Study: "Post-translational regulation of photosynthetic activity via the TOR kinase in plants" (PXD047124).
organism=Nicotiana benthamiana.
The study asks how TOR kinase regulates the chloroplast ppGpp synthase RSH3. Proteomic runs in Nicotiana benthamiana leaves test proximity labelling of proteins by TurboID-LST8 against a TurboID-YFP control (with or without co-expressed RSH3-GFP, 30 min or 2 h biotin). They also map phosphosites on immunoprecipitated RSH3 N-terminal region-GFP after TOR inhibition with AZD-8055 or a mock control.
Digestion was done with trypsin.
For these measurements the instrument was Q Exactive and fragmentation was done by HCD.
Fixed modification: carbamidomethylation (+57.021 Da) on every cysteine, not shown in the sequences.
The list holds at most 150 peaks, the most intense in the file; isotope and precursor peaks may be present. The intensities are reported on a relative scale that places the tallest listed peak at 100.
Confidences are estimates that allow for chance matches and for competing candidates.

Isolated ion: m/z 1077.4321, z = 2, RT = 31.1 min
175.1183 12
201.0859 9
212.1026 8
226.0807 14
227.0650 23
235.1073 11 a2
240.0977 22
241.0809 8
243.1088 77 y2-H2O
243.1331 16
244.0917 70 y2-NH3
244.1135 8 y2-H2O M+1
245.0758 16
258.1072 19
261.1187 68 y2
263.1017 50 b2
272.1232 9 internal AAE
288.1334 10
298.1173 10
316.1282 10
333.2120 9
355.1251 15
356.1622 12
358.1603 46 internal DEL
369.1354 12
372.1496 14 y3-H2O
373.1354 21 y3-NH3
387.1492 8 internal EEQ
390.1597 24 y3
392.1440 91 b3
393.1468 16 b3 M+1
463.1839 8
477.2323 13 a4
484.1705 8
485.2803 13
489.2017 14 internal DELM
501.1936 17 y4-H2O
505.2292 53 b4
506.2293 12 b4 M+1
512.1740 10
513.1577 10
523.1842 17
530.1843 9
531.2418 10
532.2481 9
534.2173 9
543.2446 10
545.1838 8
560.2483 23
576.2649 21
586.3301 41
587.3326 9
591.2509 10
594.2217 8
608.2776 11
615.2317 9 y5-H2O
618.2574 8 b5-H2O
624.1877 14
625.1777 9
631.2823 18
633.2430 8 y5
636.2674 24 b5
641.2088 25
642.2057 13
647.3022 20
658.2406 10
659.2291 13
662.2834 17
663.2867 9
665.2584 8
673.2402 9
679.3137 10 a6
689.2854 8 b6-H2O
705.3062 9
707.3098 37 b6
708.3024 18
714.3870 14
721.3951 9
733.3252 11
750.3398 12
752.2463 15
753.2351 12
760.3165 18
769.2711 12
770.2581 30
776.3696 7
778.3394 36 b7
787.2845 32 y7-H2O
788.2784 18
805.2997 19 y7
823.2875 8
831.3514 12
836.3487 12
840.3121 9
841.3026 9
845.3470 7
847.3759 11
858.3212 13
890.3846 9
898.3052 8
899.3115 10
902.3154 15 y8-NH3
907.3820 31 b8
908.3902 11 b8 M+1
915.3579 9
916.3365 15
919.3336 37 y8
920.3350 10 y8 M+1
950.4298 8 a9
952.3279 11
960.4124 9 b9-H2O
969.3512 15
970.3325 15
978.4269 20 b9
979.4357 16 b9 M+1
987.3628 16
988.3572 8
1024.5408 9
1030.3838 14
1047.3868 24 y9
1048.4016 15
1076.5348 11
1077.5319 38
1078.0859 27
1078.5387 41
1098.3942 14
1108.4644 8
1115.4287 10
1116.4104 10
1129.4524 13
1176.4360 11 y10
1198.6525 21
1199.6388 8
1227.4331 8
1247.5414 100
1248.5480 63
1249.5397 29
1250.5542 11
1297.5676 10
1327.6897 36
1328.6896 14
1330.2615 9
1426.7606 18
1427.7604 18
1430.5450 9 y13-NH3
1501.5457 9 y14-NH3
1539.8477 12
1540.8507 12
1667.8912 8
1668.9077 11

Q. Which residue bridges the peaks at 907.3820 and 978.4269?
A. The distance between the peaks is 71.0449, which fits the residue mass of alanine (A), 71.0371.

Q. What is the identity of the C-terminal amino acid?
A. Asparagine, N.

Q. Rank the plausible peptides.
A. FDELMAAEAEQNGDNEEQN
Chance of being right: 0.99

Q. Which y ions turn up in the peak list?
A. y2, y3, y5, y7, y8, y9 and y10.

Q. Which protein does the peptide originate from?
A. Uncharacterized protein At2g34160-like (LOC104222383, A0A1U7VVT8, Nicotiana sylvestris), residues 109 to 127 (not unique: other genes encoding it, 1).